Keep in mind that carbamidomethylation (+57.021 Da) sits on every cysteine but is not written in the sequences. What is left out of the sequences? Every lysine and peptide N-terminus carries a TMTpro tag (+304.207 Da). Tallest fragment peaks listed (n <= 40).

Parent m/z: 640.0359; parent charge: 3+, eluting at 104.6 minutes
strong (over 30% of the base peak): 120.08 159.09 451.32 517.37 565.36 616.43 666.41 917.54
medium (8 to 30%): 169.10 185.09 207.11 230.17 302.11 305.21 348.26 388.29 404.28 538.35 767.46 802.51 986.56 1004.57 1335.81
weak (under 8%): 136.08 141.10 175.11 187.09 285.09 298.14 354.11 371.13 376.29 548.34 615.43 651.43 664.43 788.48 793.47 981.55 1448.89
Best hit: VIVWDSFTTNK
Certainty: 99%
Modifications: only the fixed ones
Theoretical neutral mass: 1917.0857 Da
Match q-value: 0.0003
From protein: Guanine nucleotide-binding protein subunit beta-5 (Gnb5, P62882)
Position in protein: 87-97
Protein's organism: Rattus norvegicus
Measured neutral mass: 1917.086 Da
Ions assigned:
m/z 120.08: immonium F
m/z 159.09: immonium W
m/z 302.11: int. WD
m/z 305.21: tag ion
m/z 376.29: a_1
m/z 404.28: b_1
m/z 451.32: y_1
m/z 517.37: b_2
m/z 548.34: y_2-NH3
m/z 565.36: y_2
m/z 616.43: b_3
m/z 666.41: y_3
m/z 767.46: y_4
m/z 802.51: b_4
m/z 917.54: b_5
m/z 986.56: b_6-H2O
m/z 1004.57: b_6

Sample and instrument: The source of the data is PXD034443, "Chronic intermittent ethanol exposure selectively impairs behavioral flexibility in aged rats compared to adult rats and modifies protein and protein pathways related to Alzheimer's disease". This one is from Rattus norvegicus. Recorded for this sample: material: hippocampus; time: aged (70 weeks old at start); extract: phosphopeptide enrichment; tmt mix: ethanol gavage and water gavage rats; fraction: 5. Protein digestion was performed with trypsin. The measurements were made on Q Exactive HF.